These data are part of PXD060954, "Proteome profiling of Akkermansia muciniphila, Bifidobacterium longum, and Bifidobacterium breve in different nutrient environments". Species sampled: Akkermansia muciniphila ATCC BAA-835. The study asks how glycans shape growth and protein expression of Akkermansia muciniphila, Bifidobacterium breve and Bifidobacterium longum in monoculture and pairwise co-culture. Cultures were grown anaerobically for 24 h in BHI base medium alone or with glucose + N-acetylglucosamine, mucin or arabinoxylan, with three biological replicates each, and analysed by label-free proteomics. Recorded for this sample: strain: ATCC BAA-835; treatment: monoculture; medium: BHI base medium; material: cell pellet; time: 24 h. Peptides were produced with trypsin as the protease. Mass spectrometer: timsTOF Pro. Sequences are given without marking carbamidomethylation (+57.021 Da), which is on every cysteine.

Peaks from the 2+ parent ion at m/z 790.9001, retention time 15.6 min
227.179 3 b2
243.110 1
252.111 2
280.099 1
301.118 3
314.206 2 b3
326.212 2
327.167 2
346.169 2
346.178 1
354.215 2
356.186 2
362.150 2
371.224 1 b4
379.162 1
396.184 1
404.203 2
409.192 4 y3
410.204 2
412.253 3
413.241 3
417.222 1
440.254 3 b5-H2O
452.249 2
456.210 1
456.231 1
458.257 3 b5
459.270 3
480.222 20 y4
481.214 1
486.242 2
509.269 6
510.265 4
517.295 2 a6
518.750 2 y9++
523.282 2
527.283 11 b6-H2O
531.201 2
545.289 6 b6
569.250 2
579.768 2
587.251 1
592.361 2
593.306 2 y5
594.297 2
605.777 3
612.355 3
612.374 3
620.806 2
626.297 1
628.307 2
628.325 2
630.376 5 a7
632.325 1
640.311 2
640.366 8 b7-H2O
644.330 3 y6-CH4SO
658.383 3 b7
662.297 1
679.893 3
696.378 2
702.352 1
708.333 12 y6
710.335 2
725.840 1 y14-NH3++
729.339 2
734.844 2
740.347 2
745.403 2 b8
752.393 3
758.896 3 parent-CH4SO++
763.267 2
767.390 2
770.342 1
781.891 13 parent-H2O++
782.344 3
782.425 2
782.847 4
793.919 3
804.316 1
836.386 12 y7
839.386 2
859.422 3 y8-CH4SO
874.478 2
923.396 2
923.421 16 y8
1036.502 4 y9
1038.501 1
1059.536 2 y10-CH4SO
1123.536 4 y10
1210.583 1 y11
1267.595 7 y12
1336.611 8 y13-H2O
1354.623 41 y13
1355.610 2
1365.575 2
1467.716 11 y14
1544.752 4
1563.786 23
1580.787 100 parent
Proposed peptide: ILSGSSLSQDIASM[Oxidation]R (firm)
Modified residues: oxidation on M14
Protein match: Uncharacterized protein (Amuc_1717, B2UMH9)
Organism: Akkermansia muciniphila